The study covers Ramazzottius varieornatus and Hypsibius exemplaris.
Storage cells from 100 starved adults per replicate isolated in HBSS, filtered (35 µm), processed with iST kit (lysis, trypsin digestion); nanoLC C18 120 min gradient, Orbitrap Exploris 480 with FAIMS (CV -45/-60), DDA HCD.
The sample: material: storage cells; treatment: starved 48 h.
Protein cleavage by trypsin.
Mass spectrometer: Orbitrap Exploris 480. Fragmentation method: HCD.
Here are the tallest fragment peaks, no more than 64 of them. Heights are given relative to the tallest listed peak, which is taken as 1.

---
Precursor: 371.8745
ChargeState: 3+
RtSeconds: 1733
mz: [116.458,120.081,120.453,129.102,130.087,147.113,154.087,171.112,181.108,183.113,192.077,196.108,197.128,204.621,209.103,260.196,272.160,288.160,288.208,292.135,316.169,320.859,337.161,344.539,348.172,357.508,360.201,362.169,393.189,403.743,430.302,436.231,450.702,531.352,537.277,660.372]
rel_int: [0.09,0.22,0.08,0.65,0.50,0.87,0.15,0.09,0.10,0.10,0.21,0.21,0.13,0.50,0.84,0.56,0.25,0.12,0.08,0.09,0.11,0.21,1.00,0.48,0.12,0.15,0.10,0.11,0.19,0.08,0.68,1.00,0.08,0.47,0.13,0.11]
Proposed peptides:
1. AHQVM[Oxidation]TGILK - 0.99
Chemical formula: C48H84N14O14S | Precursor error: +0.4 ppm | Explained intensity: 67% | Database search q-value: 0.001 | Organism: Ramazzottius varieornatus | Observed mass: 1112.602 Da
Matched peaks:
m/z 147.113: y1
m/z 260.196: y2
m/z 430.302: y4
m/z 531.352: y5
m/z 209.103: b2
m/z 337.161: b3
m/z 436.231: b4
m/z 292.135: b5(2+)
m/z 129.102: y1-H2O
m/z 130.087: y1-NH3
m/z 660.372: y6-H2O
m/z 362.169: b7-H2O(2+)
m/z 181.108: a2
m/z 171.112: int(GI)
m/z 272.160: int(TGI)